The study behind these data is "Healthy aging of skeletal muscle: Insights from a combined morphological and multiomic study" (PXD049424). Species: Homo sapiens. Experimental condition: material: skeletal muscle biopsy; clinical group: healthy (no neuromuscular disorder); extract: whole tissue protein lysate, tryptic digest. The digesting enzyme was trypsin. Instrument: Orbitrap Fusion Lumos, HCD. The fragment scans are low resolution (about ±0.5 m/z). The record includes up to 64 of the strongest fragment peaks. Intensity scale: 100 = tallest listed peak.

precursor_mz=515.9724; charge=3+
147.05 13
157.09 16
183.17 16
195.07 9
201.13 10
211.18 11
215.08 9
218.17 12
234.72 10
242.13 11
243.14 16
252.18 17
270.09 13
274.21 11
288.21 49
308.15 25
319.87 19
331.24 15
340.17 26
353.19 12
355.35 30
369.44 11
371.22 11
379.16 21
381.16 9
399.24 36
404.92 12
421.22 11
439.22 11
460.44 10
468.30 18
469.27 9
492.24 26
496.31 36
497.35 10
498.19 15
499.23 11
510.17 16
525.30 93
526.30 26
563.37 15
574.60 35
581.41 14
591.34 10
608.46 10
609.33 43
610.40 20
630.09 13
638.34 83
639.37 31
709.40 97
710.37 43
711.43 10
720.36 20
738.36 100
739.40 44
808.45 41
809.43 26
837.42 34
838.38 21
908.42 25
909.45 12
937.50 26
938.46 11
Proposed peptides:
  [+27.9949]-KIEPLEVALGHLAK | 85%
Formula: C71H120N18O20
Calculated monoisotopic mass: 1544.8926 Da
Share of listed intensity explained: 75%
Protein match: Titin (TTN, Q8WZ42)
Organism: Homo sapiens
Observed mass: 1544.895 Da
Assignments: y1 at 147.05 | y2 at 218.17 | y3 at 331.24 | y4 at 468.30 | y4(2+) at 234.72 | y5 at 525.30 | y6 at 638.34 | y6(2+) at 319.87 | y7 at 709.40 | y7(2+) at 355.35 | y8 at 808.45 | y8(2+) at 404.92 | y9 at 937.50 | y11(2+) at 574.60 | b1 at 157.09 | b2 at 270.09 | b3 at 399.24 | b4 at 496.31 | b5 at 609.33 | b6 at 738.36 | b7 at 837.42 | b8 at 908.42 | b11(2+) at 608.46 | y2-NH3 at 201.13 | b3-H2O at 381.16 | b5-H2O at 591.34 | b6-H2O at 720.36 | a2 at 242.13 | a3 at 371.22 | p-H2O(3+) at 510.17 | b4 iso1 at 497.35 | y5 iso1 at 526.30 | b5 iso1 at 610.40 | y6 iso1 at 639.37 | y7 iso1 at 710.37 | b6 iso1 at 739.40 | y8 iso1 at 809.43 | b7 iso1 at 838.38 | b8 iso1 at 909.45 | y9 iso1 at 938.46